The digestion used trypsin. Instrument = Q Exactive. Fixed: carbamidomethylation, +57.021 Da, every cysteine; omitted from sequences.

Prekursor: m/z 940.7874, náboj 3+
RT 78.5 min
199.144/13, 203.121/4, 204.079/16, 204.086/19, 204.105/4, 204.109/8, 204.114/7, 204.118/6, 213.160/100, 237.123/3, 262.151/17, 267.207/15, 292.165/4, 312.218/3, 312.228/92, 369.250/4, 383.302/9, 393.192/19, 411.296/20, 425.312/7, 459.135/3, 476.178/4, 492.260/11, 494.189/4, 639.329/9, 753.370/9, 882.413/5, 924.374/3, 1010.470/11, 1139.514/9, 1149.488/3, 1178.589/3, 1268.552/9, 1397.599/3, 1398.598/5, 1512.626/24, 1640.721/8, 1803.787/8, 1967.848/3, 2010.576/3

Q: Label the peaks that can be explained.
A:
| m/z | ion |
|---|---|
| 262.151 | y2 |
| 393.192 | y3 |
| 492.260 | y4 |
| 639.329 | y5 |
| 753.370 | y6 |
| 882.413 | y7 |
| 1010.470 | y8 |
| 1139.514 | y9 |
| 1268.552 | y10 |
| 1397.599 | y11 |
| 1512.626 | y12 |
| 1640.721 | y13 |
| 1803.787 | y14 |
| 213.160 | b2 |
| 312.228 | b3 |
| 411.296 | b4 |
| 383.302 | a4 |
| 199.144 | int(VV) |
| 292.165 | int(YK) |
| 369.250 | int(VVIG) |
| 425.312 | int(LVVI) |
| 1398.598 | y11 isotope |

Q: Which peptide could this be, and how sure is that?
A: VLVVIGGDTYYKDEEEQENFVMSR
P(correct): 99%

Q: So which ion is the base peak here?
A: m/z 213.160 is assigned as b2, that is, the first 2 residues (VL), charge 1+.